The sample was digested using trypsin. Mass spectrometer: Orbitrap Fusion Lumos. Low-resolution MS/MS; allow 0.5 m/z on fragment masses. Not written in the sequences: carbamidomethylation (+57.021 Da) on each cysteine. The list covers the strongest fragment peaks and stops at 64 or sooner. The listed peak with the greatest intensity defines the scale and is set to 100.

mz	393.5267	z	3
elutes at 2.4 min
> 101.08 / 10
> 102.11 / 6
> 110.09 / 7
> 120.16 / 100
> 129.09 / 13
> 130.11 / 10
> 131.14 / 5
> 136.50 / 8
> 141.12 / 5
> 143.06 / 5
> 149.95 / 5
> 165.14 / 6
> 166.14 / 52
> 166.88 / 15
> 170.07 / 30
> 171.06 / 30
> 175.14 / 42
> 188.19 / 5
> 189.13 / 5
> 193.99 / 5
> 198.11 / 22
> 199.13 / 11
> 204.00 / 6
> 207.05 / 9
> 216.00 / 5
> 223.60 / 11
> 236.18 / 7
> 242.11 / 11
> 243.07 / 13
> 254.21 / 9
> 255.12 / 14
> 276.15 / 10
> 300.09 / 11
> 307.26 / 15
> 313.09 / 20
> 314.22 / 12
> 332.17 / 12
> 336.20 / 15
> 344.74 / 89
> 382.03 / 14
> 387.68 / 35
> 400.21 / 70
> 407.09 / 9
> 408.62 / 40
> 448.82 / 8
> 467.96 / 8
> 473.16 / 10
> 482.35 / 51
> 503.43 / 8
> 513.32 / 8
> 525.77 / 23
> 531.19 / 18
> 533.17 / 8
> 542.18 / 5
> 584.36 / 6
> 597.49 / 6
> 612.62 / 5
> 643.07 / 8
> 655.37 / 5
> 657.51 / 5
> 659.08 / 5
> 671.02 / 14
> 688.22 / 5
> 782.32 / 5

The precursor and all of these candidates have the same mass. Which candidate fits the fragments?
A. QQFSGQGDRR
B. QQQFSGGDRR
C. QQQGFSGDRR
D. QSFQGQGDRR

D; QSFQGQGDRR. How many b and y ions does each candidate match? 7 for A, 5 for B, 5 for C and 10 for D.

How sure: 99%
What each peak is: Imm-F = 120.16; y6++ = 344.74; y2++ = 166.14; y8++ = 482.35; y1+ = 175.14; y7++ = 408.62; p-H2O+++ = 387.68; y9++ = 525.77; b2-H2O+ = 198.11; y3++ = 223.60; a1+ = 101.08; b4-H2O+ or y8-H2O++ = 473.16; y6+ = 688.22; a2+ = 188.19; b2+ = 216.00